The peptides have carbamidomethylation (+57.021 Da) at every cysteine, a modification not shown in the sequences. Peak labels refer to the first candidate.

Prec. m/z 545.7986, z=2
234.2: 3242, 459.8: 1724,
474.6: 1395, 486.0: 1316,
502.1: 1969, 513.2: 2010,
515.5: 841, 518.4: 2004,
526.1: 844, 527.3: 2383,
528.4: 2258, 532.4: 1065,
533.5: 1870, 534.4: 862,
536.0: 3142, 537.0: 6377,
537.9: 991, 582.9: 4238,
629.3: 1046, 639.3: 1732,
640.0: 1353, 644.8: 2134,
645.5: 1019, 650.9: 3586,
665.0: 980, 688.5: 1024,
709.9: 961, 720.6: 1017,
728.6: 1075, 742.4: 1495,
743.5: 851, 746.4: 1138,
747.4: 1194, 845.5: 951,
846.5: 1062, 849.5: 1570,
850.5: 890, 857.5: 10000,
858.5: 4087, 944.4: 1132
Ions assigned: 234.2 y2+ | 537.0 precursor-H2O++ | 629.3 b5+ | 688.5 y6+ | 742.4 b6+ | 743.5 b6+ isotope | 857.5 b7+ | 858.5 b7+ isotope | 944.4 b8+
First choice: MRDILLDSK (98%)
PTMs: none | Formula: C46H83N13O15S | Mass error: -2.4 ppm | Share of listed intensity explained: 37% | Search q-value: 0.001 | Order not shown by the fragments: M1-D3

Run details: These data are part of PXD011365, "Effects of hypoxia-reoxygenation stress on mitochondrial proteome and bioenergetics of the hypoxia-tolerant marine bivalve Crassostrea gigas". Sample: Magallana gigas. The proteins had been digested by trypsin. Fragments were measured at unit resolution, so match them within 0.5 m/z.